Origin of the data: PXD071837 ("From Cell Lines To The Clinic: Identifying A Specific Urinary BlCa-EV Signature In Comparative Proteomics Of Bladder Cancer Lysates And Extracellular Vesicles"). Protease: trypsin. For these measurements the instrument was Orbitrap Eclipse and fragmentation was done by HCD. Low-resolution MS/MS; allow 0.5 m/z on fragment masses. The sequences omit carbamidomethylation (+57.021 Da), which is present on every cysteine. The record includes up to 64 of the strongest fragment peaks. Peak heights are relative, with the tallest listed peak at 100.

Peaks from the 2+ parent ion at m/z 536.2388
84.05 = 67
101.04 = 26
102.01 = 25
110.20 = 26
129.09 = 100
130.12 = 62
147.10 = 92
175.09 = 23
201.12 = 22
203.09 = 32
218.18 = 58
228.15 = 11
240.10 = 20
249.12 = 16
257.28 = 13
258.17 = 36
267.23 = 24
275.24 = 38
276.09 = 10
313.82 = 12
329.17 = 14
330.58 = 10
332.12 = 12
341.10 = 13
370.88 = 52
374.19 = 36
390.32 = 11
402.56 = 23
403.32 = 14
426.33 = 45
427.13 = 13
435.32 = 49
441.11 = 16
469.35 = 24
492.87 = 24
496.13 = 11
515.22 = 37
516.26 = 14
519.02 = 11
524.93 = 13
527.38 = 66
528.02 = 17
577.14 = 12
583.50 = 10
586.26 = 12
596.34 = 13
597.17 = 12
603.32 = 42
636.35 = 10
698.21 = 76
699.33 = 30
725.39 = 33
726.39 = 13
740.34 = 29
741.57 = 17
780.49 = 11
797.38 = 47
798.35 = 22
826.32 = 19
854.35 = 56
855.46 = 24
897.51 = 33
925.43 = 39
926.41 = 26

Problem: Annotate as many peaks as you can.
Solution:
110.20,H immonium
129.09,y1-H2O
147.10,y1
175.09,a2
203.09,b2
275.24,y2
332.12,b3
370.88,y6++
374.19,y3
435.32,y7++
492.87,y8++
527.38,prec-H2O++
586.26,y5-NH3
603.32,y5
698.21,b6
699.33,b6 isotope
740.34,y6
797.38,b7
798.35,b7 isotope
925.43,b8
926.41,b8 isotope

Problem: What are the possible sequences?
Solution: SDEHNDVQK
Match confidence: almost certain, 99%

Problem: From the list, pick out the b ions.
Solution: b2, b3, b6, b7 and b8.